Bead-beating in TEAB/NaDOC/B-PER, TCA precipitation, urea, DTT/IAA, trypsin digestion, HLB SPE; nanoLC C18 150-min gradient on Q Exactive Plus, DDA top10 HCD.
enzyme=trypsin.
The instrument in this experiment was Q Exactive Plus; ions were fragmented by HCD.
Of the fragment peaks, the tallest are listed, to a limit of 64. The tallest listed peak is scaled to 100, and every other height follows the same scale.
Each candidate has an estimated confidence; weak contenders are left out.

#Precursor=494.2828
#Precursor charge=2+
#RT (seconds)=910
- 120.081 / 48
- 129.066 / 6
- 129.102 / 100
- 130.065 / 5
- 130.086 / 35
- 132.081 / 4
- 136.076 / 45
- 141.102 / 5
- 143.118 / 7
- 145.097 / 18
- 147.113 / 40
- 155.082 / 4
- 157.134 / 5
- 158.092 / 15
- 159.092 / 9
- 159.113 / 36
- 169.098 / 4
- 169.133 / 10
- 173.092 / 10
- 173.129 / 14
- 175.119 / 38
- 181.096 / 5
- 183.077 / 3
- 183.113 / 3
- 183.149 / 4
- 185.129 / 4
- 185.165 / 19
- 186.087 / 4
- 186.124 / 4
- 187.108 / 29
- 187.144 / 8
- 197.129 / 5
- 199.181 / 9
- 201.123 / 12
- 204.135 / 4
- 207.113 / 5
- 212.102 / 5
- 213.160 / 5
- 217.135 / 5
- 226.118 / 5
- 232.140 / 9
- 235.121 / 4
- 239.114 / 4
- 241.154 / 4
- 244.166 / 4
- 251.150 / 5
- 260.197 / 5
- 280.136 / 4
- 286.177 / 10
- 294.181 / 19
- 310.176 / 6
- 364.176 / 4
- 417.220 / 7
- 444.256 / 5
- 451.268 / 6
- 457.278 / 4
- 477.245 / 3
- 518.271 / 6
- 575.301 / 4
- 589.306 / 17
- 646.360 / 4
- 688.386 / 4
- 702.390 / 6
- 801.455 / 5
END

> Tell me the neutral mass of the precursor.
Taking the proton mass 1.00728 off the m/z and then multiplying by 2 gives 986.551 Da.

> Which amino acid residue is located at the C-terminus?
R (arginine).

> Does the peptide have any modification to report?
No reportable modification.

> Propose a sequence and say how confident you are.
SVVIATGGAGR
Conf.: confident, 99%
Runners-up: nothing close

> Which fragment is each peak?
175.119 y1
159.113 a2
187.108 b2
589.306 y7
158.092 y1-NH3
286.177 b3
232.140 y2
417.220 y5
518.271 y6
702.390 y8
801.455 y9
186.087 GGA internal
169.098 b2-H2O